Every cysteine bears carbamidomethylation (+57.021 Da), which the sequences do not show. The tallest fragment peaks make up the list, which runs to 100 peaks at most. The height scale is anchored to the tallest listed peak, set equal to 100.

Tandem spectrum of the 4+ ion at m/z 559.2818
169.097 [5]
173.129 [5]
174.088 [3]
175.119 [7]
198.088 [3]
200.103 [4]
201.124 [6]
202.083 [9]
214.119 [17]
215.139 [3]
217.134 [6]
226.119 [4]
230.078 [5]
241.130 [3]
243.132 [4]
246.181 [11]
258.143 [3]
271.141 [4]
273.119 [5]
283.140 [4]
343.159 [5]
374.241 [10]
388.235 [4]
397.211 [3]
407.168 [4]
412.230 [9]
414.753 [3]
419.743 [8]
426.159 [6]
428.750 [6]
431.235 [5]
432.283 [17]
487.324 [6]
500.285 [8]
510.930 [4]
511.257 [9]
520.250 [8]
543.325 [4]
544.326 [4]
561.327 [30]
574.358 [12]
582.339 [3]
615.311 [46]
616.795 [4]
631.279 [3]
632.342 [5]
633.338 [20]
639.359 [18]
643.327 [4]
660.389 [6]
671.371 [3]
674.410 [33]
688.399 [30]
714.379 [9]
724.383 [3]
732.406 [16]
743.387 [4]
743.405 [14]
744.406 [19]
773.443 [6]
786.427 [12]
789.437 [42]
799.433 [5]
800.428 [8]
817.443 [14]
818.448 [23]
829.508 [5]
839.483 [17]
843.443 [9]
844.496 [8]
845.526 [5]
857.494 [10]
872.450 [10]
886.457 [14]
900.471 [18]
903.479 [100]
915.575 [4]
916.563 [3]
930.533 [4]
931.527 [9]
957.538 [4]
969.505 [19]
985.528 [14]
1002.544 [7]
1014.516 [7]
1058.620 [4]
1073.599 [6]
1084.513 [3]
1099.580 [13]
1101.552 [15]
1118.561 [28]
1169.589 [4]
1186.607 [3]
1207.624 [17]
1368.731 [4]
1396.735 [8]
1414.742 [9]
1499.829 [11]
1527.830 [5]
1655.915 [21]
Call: AAQPGDHILVMSNGGFGGIHQK
ID confidence: 0.99
Other contenders: nothing close
Molecular formula: C97H152N30O29S
Calculated mass: 2233.1062 Da
Precursor mass error: -3.6 ppm
Explained intensity: 27%
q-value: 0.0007
Residues the ladder does not order: A1-Q3, P4-L9, G18-I19, H20-K22
Peak identities:
- b(9), 903.479
- PGDHIL internal, 633.338
- y(6), 639.359
- y(9), 900.471
- y(11), 1101.552
- b(10)-NH3, 985.528
- b(9)-NH3, 886.457
- y(7), 786.427
- y(8), 843.443
- y(3), 412.230
- PGDHI internal, 520.250
- y(10), 1014.516
- b(10), 1002.544
- LVMS internal, 431.235
- PGDH internal, 407.168
- QPG internal, 283.140
- b(3), 271.141
- y(12) 2+, 616.795
- y(2)-NH3, 258.143
- y(5), 582.339
- y(11)-NH3, 1084.513

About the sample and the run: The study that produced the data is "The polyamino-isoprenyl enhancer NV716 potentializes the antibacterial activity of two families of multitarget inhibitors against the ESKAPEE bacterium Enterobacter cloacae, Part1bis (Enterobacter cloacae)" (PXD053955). Species: Enterobacter cloacae. Sample conditions: strain: ATCC 23355; material: cell lysate; extract: streptavidin enrichment of click-labelled proteins. The protein sample was treated with trypsin for digestion. Instrument for these spectra: Q Exactive Plus. Where isotope peaks gave a fragment's charge, it was converted to its singly charged m/z.